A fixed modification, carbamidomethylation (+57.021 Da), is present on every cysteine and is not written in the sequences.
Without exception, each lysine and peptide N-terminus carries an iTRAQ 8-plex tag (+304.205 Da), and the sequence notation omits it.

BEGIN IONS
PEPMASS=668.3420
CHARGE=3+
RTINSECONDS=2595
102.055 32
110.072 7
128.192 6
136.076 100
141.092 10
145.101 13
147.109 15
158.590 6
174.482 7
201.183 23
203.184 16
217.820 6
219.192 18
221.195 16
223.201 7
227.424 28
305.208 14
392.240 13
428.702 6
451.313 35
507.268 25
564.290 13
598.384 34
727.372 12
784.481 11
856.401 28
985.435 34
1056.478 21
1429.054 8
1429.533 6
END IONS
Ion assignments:
- y1 +K, 451.313
- y2 +F, 598.384
- y4 +SV, 784.481
- b1 +S, 392.240
- b2 +N[+0.9840], 507.268
- b3 +G, 564.290
- b5 +YE, 856.401
- b6 +E, 985.435
- b7 +A, 1056.478
- Imm-E, 102.055
- Imm-Y, 136.076
- cleaved tag, 305.208
Possible identities:
#1 SN[+0.9840]GYEEAYSVFK (99%)
Formula: C77[13C]14H135N19[15N]2O29 | Monoisotopic mass: 2002.0145 Da | Mass error: -5.2 ppm | Share of listed intensity explained: 63% | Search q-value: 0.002 | Source protein: Platelet-activating factor acetylhydrolase IB subunit alpha (PAFAH1B1, A0A452FXN5) | Species: Capra hircus | Measured neutral mass: 2002.004 Da | Residues the ladder does not order: Y4-E5, S9-V10

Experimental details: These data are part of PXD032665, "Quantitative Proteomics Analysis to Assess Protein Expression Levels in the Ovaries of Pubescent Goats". Taxonomy: Capra hircus. enzyme=trypsin. Mass spectrometer used: Q Exactive HF.